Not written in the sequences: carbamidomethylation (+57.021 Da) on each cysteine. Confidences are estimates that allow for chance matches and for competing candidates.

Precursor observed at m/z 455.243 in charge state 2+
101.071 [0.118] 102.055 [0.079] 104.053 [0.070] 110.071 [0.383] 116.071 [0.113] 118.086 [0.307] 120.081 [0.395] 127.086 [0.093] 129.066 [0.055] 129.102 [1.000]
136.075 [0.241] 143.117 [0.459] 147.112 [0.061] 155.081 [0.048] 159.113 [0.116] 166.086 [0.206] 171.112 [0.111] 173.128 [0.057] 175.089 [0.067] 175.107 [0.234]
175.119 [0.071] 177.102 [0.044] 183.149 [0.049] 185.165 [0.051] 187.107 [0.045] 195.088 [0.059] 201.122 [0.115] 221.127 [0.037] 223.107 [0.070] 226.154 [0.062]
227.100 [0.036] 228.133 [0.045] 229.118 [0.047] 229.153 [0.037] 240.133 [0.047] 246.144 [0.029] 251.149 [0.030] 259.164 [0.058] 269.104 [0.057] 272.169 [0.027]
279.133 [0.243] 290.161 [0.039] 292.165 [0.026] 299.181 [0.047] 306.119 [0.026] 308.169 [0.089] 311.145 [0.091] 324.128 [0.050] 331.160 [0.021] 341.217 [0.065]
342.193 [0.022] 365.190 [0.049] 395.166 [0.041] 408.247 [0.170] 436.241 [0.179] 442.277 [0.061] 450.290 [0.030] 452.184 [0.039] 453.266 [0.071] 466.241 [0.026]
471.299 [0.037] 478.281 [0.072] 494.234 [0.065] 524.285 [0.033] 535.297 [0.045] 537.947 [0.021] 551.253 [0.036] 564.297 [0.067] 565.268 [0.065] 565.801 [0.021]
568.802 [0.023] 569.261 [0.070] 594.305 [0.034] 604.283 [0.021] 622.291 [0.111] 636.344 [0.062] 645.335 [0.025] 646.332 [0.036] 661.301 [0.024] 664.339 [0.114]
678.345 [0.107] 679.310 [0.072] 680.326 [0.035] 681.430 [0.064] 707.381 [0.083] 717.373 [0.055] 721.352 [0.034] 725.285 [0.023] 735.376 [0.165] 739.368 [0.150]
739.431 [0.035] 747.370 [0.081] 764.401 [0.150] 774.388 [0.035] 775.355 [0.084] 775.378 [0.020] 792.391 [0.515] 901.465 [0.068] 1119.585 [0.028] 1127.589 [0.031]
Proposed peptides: {"GLGIHGEAGV": "99%"}
Formula: C39H64N12O13
Theoretical neutral mass: 908.4716 Da
Explained intensity: 38%
Bonds covered: 8 of 9
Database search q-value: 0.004
Protein match: Triokinase/FMN cyclase (Tkfc, Q8VC30)
Location: 217-226
Precursor neutral mass: 908.471 Da
Ion assignments: [(118.086, "y1"), (175.107, "y2"), (246.144, "y3"), (569.261, "y6"), (739.368, "y8"), (171.112, "b2"), (228.133, "b3"), (341.217, "b4"), (478.281, "b5"), (535.297, "b6"), (664.339, "b7"), (735.376, "b8"), (792.391, "b9"), (551.253, "y6-H2O"), (721.352, "y8-H2O"), (646.332, "b7-H2O"), (717.373, "b8-H2O"), (774.388, "b9-H2O"), (143.117, "a2"), (636.344, "a7"), (707.381, "a8"), (764.401, "a9"), (306.119, "internal-HGE-H2O"), (308.169, "internal-GIH"), (324.128, "internal-HGE"), (365.190, "internal-GIHG"), (395.166, "internal-HGEA"), (102.055, "E immonium"), (110.071, "H immonium")]

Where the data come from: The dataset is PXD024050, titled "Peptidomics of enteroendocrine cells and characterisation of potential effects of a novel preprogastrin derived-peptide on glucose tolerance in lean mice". Sample source (organism): Mus musculus. The peptides were analyzed without enzymatic digestion. Spectrometer: Q Exactive.